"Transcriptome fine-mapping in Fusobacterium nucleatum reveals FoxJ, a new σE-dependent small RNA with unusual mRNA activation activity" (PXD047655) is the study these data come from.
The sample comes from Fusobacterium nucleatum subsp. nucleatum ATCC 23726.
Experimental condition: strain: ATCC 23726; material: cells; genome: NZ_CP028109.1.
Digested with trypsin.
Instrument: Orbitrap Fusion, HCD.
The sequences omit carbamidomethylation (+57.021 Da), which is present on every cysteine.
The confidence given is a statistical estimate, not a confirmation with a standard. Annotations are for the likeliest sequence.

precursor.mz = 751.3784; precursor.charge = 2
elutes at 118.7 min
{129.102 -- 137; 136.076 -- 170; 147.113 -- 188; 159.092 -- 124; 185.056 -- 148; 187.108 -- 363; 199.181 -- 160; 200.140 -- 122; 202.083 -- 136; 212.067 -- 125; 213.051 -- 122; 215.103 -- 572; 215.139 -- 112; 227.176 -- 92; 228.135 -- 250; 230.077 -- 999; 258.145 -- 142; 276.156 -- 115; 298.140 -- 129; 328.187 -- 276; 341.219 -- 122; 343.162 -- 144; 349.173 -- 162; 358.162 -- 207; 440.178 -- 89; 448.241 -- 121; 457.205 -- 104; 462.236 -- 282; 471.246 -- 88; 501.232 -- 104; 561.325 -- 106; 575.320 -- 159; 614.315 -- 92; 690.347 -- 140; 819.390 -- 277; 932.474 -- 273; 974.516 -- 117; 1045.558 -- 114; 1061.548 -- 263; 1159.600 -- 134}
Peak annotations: 147.113 is y1 +K | 276.156 is y2 +E | 462.236 is y3 +W | 575.320 is y4 +L | 690.347 is y5 +D | 819.390 is y6 +E | 932.474 is y7 +I | 1045.558 is y8 +L | 1159.600 is y9 +N | 230.077 is b2 +DN | 343.162 is b3 +I | 457.205 is b4 +N | 129.102 is y1-H2O | 258.145 is y2-H2O | 212.067 is b2-H2O | 213.051 is b2-NH3 | 440.178 is b4-NH3 | 202.083 is a2 | 199.181 is internal LI-CO | 200.140 is internal NI-CO | 227.176 is internal LI | 228.135 is internal NI | 341.219 is internal INL | 358.162 is internal IED | 471.246 is internal LIED | 159.092 is immonium W
Peptide candidates:
- DNINLIEDLWEK | 99%
Formula: C67H104N16O23; Precursor mass error: -2.5 ppm; Cleavages seen: 10 of 11; From protein: Acetyltransferase, GNAT family (HMPREF0397_0906, D5RCH1); Residues: 13-24; Organism: Fusobacterium nucleatum; Residues whose order the peaks leave open: D1-N2
Further peaks fit a co-eluting peptide: DVLLSGGDALLVSDK [z=2] - 215.103 is b2 | 328.187 is b3 | 349.173 is y3 | 448.241 is y4 | 561.325 is y5 | 974.516 is y10 | 1061.548 is y11